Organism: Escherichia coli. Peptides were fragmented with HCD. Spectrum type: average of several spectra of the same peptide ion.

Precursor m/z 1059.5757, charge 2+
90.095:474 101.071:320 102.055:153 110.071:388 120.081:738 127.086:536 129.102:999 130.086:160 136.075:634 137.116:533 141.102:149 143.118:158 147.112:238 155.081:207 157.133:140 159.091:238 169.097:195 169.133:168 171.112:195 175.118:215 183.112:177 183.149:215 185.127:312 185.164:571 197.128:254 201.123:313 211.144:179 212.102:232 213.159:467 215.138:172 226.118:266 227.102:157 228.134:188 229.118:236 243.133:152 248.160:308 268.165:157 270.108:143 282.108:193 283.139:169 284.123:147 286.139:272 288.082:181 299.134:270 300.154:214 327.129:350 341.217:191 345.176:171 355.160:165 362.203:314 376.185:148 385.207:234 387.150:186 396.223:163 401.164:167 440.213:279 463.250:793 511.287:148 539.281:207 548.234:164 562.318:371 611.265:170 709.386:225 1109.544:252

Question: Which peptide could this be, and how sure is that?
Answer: VLGDK[+43.0058]IQLVGDDLFVTNTK (confidence 99%)

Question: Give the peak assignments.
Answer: 147.112: y1 | 248.160: y2 | 362.203: y3 | 463.250: y4 | 562.318: y5 | 709.386: y6 | 1109.544: y10 | 213.159: b2 | 385.207: b4 | 129.102: y1-H2O | 130.086: y1-NH3 | 345.176: y3-NH3 | 539.281: b5-NH3 | 185.164: a2 | 286.139: int. LGD | 288.082: int. GDD | 341.217: int. QLV | 376.185: int. DLF | 387.150: int. VGDD | 401.164: int. GDDL | 101.071: imm(Q) | 120.081: imm(F)